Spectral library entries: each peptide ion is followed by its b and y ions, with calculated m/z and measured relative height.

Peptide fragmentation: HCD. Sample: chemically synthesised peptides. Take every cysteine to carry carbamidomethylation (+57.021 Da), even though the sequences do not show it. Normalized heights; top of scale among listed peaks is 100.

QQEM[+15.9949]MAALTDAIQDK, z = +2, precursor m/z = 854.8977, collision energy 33
147.113[51] (y1),
257.124[22] (b2),
262.140[42] (y2),
386.167[11] (b3),
390.198[68] (y3),
503.282[38] (y4),
533.202[13] (b4),
574.320[47] (y5),
689.346[31] (y6),
790.394[68] (y7),
806.317[12] (b7),
903.478[72] (y8),
974.515[100] (y9),
1045.552[92] (y10),
1176.593[51] (y11),
1323.628[10] (y12)

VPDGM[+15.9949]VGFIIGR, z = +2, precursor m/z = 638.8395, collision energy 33
175.119[12] (y1),
197.128[11] (b2),
232.140[21] (y2),
312.155[7] (b3),
345.224[17] (y3),
369.177[3] (b4),
458.309[15] (y4),
516.212[15] (b5),
589.305[100] (y11 2+),
605.377[12] (y5),
615.281[3] (b6),
662.398[83] (y6),
761.467[43] (y7),
819.371[1] (b8),
908.502[5] (y8),
932.455[2] (b9),
965.524[28] (y9),
1080.551[39] (y10),
1177.603[10] (y11)

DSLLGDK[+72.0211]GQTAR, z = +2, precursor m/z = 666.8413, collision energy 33
175.119[8] (y1),
203.066[8] (b2),
246.156[3] (y2),
316.150[19] (b3),
347.204[6] (y3),
366.704[1] (y6 2+),
424.217[1] (y7 2+),
429.234[2] (b4),
452.728[1] (y8 2+),
475.262[3] (y4),
486.256[2] (b5),
509.270[6] (y9 2+),
532.284[21] (y5),
601.283[1] (b6),
732.400[28] (y6),
801.399[1] (b7),
847.427[14] (y7),
904.448[100] (y8),
1017.532[35] (y9),
1130.616[2] (y10)

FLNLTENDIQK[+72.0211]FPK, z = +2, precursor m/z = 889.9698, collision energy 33
147.113[27] (y1),
244.166[72] (y2),
261.160[63] (b2),
375.203[100] (b3),
391.234[41] (y3),
488.287[16] (b4),
591.350[34] (y4),
719.409[30] (y5),
832.493[14] (y6),
947.520[19] (y7),
1060.531[8] (b9),
1061.563[32] (y8),
1190.605[65] (y9),
1291.653[69] (y10),
1404.737[20] (y11),
1518.780[16] (y12)

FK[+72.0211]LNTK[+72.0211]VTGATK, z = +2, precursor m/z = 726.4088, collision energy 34
147.113[13] (y1),
248.160[12] (y2),
319.198[4] (y3),
348.192[87] (b2),
376.219[20] (y4),
461.276[15] (b3),
477.267[43] (y5),
575.319[2] (b4),
576.335[25] (y6),
652.875[3] (y11 2+),
676.366[2] (b5),
776.451[18] (y7),
876.483[2] (b6),
877.499[25] (y8),
991.542[58] (y9),
1104.626[100] (y10),
1304.742[4] (y11)

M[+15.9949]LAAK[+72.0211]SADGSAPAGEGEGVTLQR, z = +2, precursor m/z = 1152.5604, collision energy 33
175.119[26] (y1),
261.127[26] (b2),
303.178[13] (y2),
332.164[37] (b3),
403.201[18] (b4),
416.262[9] (y3),
517.309[19] (y4),
603.317[9] (b5),
673.399[17] (y6),
859.463[23] (y8),
1045.527[20] (y10),
1091.504[6] (b11),
1213.617[100] (y12),
1284.654[20] (y13),
1371.686[9] (y14),
1428.708[40] (y15),
1543.735[16] (y16),
1614.772[11] (y17),
1701.804[30] (y18)